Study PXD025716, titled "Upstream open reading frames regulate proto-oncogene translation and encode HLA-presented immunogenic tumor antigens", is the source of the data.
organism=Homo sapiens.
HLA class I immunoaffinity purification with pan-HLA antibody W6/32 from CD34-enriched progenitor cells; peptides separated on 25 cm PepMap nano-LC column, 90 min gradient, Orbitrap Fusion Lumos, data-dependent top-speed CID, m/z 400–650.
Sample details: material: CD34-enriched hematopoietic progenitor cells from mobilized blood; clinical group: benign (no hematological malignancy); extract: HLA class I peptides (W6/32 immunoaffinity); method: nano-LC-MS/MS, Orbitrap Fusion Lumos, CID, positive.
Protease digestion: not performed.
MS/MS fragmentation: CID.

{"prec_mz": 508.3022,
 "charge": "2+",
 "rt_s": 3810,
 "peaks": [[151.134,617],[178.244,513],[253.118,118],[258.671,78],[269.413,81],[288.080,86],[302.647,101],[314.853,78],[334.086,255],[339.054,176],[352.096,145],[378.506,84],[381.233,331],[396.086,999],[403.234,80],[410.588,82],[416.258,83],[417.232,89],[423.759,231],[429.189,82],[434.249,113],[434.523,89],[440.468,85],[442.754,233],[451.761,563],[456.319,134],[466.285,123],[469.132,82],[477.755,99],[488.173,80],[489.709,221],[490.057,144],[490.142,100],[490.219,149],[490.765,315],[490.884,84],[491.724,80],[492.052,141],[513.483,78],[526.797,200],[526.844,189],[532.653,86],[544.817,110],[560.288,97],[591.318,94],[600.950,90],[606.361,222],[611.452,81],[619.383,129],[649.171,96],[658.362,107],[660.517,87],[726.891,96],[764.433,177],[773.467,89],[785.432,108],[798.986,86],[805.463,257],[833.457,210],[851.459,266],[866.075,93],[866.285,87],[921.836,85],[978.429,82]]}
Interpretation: LPWYPKVL (99%)
Modified residues: none; Theoretical neutral mass: 1014.5902 Da; Error: -0.4 ppm; Organism: Homo sapiens; Neutral mass: 1014.590 Da; Order not fixed by the main ion series: P5-K6
Assigned peaks: y6^2+ (403.234); b7^2+ (442.754); y7^2+ (451.761); y4 (456.319); b4 (560.288); y5 (619.383); b6 (785.432); y6 (805.463)